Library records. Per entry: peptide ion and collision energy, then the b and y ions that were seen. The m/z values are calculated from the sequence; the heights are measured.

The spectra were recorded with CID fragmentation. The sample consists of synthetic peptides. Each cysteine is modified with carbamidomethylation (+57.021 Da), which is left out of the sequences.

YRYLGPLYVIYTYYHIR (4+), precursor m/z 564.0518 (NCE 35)
175.12 → 33 y1
213.13 → 14 y3^2
242.12 → 6 b3^2
251.13 → 6 y5^3
284.82 → 26 y6^3
288.20 → 18 y2
294.67 → 12 y4^2
320.17 → 12 b2
327.17 → 19 b5^2
339.17 → 7 y7^3
375.70 → 183 b6^2
376.20 → 183 y5^2
376.87 → 52 y8^3
409.89 → 157 y9^3
425.26 → 44 y3
426.72 → 129 y6^2
432.24 → 244 b7^2
464.24 → 321 y10^3
483.24 → 28 b3
501.94 → 25 y11^3
508.25 → 357 y7^2
513.77 → 544 b8^2
534.29 → 337 y12^3
553.30 → 109 y13^3
588.33 → 74 y4
590.99 → 7 y14^3
596.32 → 40 b4
614.33 → 742 y9^2
619.85 → 187 b10^2
645.35 → 10 y15^3
653.34 → 154 b5
656.00 → 14 b15^3
693.70 → 13 b16^3
695.86 → 999 y10^2
701.38 → 56 b11^2
750.39 → 20 b6
751.39 → 77 y5
752.40 → 207 y11^2
800.93 → 90 y12^2
829.44 → 64 y13^2
833.44 → 5 b13^2
852.44 → 123 y6
863.48 → 153 b7
967.51 → 1 y15^2
983.50 → 1 b15^2
1015.50 → 18 y7
1026.54 → 79 b8
1045.56 → 1 y16^2
1125.61 → 22 b9
1128.58 → 4 y8
1227.65 → 1 y9
1238.69 → 2 b10

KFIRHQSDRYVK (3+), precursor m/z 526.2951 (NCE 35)
147.11 → 1 y1
205.13 → 1 y3^2
246.18 → 3 y2
273.18 → 3 b4^2
276.17 → 7 b2
283.18 → 44 y4^2
340.69 → 3 y5^2
341.71 → 25 b5^2
384.21 → 8 y6^2
389.25 → 4 b3
405.74 → 35 b6^2
409.24 → 8 y3
448.24 → 60 y7^2
449.26 → 13 b7^2
506.77 → 60 b8^2
516.76 → 53 y8^2
545.36 → 7 b4
565.35 → 46 y4
584.82 → 12 b9^2
594.82 → 57 y9^2
666.35 → 21 b10^2
680.37 → 10 y5
682.41 → 19 b5
715.89 → 481 b11^2
724.89 → 999 y11^2
767.40 → 41 y6
810.47 → 1 b6
895.46 → 7 y7
897.51 → 1 b7
1012.53 → 8 b8
1032.52 → 4 y8
1188.62 → 1 y9

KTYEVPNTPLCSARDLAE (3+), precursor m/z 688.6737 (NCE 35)
219.10 → 38 y2
230.15 → 1 b2
311.17 → 3 b5^2
332.18 → 5 y3
381.19 → 3 y7^2
393.21 → 3 b3
416.71 → 1 b7^2
447.21 → 9 y4
461.21 → 12 y8^2
467.24 → 26 b8^2
517.75 → 2 y9^2
522.26 → 17 b4
566.28 → 119 y10^2
572.31 → 40 b10^2
603.31 → 37 y5
616.80 → 76 y11^2
621.32 → 178 b5
652.32 → 64 b11^2
673.82 → 22 y12^2
674.35 → 47 y6
695.84 → 2 b12^2
718.38 → 7 b6
722.35 → 289 y13^2
731.36 → 27 b13^2
761.38 → 36 y7
771.88 → 11 y14^2
809.41 → 54 b14^2
832.42 → 17 b7
836.40 → 4 y15^2
866.92 → 64 b15^2
921.41 → 36 y8
923.46 → 566 b16^2
933.47 → 69 b8
958.98 → 999 b17^2
968.46 → 27 y17^2
1030.52 → 1 b9
1034.49 → 8 y9
1131.55 → 16 y10
1143.60 → 10 b10
1232.59 → 1 y11
1303.64 → 2 b11
1346.64 → 1 y12

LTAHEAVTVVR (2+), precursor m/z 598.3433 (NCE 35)
175.12 → 22 y1
215.14 → 17 b2
274.19 → 42 y2
286.18 → 2 b3
287.19 → 2 y5^2
373.26 → 50 y3
387.23 → 5 y7^2
412.22 → 2 b8^2
423.24 → 186 b4
455.76 → 937 y8^2
461.75 → 10 b9^2
474.30 → 329 y4
491.28 → 624 y9^2
511.29 → 6 b10^2
541.80 → 384 y10^2
552.28 → 350 b5
573.37 → 286 y5
623.31 → 141 b6
644.41 → 751 y6
722.38 → 166 b7
773.45 → 999 y7
823.43 → 37 b8
910.51 → 241 y8
922.50 → 47 b9
981.55 → 172 y9
1021.57 → 70 b10
1082.60 → 11 y10

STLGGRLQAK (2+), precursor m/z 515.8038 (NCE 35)
147.11 → 14 y1
189.09 → 80 b2
218.15 → 89 y2
302.17 → 5 b3
308.20 → 1 y5^2
343.20 → 3 b7^2
346.21 → 21 y3
359.19 → 20 b4
365.22 → 175 y7^2
416.21 → 7 b5
421.76 → 999 y8^2
442.75 → 166 b9^2
459.29 → 71 y4
472.29 → 225 y9^2
572.32 → 66 b6
615.39 → 25 y5
672.42 → 138 y6
685.40 → 51 b7
729.44 → 712 y7
813.46 → 238 b8
842.52 → 289 y8
884.49 → 287 b9
943.57 → 2 y9

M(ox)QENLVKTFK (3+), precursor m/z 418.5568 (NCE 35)
147.11 → 32 y1
198.12 → 1 y3^2
262.17 → 102 y4^2
276.10 → 137 b2
294.18 → 15 y2
311.70 → 130 y5^2
368.24 → 35 y6^2
395.23 → 175 y3
405.14 → 50 b3
425.26 → 230 y7^2
480.74 → 393 b8^2
489.78 → 999 y8^2
519.19 → 96 b4
523.32 → 307 y4
553.81 → 312 y9^2
554.28 → 312 b9^2
622.39 → 108 y5
632.27 → 154 b5
731.34 → 38 b6
735.48 → 9 y6
849.52 → 3 y7
859.43 → 7 b7
960.48 → 3 b8

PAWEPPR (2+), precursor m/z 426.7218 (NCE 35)
169.10 → 214 b2
175.12 → 12 y1
249.64 → 1 y4^2
272.17 → 8 y2
342.68 → 100 y5^2
355.18 → 142 b3
369.22 → 618 y3
378.20 → 12 y6^2
484.22 → 367 b4
498.27 → 259 y4
581.27 → 7 b5
678.32 → 7 b6
684.35 → 999 y5
755.38 → 171 y6

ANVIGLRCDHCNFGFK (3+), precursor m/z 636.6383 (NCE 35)
186.09 → 49 b2
285.16 → 100 b3
294.18 → 8 y2
351.20 → 10 y3
386.68 → 5 y6^2
398.24 → 15 b4
455.21 → 100 y7^2
455.26 → 100 b5
498.27 → 17 y4
500.26 → 6 b9^2
512.72 → 6 y8^2
568.79 → 59 b10^2
592.73 → 13 y9^2
612.31 → 31 y5
648.80 → 15 b11^2
670.78 → 71 y10^2
705.82 → 13 b12^2
724.45 → 9 b7
727.33 → 77 y11^2
755.84 → 999 y12^2
772.34 → 58 y6
779.36 → 20 b13^2
807.87 → 71 b14^2
812.38 → 961 y13^2
861.91 → 459 y14^2
881.40 → 70 b15^2
884.48 → 6 b8
909.40 → 56 y7
918.94 → 38 y15^2
999.50 → 41 b9
1024.43 → 5 y8
1136.56 → 4 b10
1184.46 → 5 y9

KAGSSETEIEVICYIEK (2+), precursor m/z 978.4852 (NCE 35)
276.16 → 13 y2
344.19 → 29 b4
389.24 → 129 y3
431.22 → 31 b5
452.22 → 27 b9^2
527.27 → 27 y8^2
552.30 → 225 y4
560.27 → 175 b6
566.28 → 136 b11^2
583.81 → 49 y9^2
648.33 → 14 y10^2
661.32 → 141 b7
698.86 → 31 y11^2
702.84 → 83 b13^2
712.33 → 999 y5
763.38 → 36 y12^2
784.37 → 188 b14^2
790.36 → 357 b8
825.42 → 718 y6
840.91 → 108 b15^2
850.41 → 124 y14^2
878.92 → 72 y15^2
903.44 → 650 b9
914.44 → 921 y16^2
924.49 → 806 y7
1032.48 → 454 b10
1053.53 → 804 y8
1131.55 → 586 b11
1166.61 → 589 y9
1244.64 → 791 b12
1295.66 → 342 y10
1396.70 → 613 y11
1404.67 → 225 b13
1525.75 → 164 y12
1567.73 → 287 b14
1612.78 → 151 y13
1680.81 → 405 b15
1699.81 → 180 y14
1756.83 → 203 y15
1809.86 → 216 b16
1827.87 → 200 y16

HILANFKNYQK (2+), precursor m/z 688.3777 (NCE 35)
251.15 → 267 b2
275.16 → 14 b5^2
275.17 → 14 y2
364.23 → 52 b3
412.74 → 5 b7^2
414.22 → 3 y6^2
435.27 → 59 b4
438.23 → 39 y3
469.76 → 5 b8^2
471.25 → 6 y7^2
506.76 → 22 y8^2
549.31 → 59 b5
551.30 → 17 b9^2
552.28 → 118 y4
563.31 → 48 y9^2
615.32 → 112 b10^2
619.85 → 233 y10^2
680.37 → 400 y5
696.38 → 78 b6
824.48 → 70 b7
827.44 → 73 y6
938.52 → 21 b8
941.48 → 154 y7
1012.52 → 287 y8
1101.58 → 75 b9
1125.61 → 999 y9
1229.64 → 52 b10
1238.69 → 64 y10